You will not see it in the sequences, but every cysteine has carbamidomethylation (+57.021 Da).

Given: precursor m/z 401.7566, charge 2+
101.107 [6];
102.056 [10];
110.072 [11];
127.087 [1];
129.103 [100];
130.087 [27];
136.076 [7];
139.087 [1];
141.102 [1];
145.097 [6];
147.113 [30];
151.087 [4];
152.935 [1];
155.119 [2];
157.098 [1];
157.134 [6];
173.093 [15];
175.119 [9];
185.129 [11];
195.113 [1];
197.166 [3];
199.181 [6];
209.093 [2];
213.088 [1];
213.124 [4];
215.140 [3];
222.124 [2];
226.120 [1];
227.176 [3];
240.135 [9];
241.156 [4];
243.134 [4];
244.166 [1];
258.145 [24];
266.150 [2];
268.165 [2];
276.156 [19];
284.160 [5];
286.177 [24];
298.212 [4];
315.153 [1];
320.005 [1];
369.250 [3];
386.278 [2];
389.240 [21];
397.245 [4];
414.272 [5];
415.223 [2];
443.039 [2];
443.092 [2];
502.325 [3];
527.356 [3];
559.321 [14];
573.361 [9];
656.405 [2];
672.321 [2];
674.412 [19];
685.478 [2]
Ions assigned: a1 (101.107), immonium E (102.056), y1-H2O (129.103), y1-NH3 (130.087), y1 (147.113), b2-NH3 (213.124), y2-H2O (258.145), TAI-H2O internal (268.165), y2 (276.156), b3-NH3 (284.160), TAI internal (286.177), AII internal (298.212), a4 (386.278), y3 (389.240), b4-NH3 (397.245), b4 (414.272), y4 (502.325), b5 (527.356), y5 (573.361), b6 (656.405), y6 (674.412)
Peptide: KTAIIEK
Match confidence: 0.50
Next best: KTALIEK (0.50)
The sequence fits with Ile and with Leu.

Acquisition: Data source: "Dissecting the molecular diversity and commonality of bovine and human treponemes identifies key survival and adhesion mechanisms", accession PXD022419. The sample: organism: Treponema sp. T19; material: cell pellet. Protease used: trypsin. For these measurements the instrument was Q Exactive.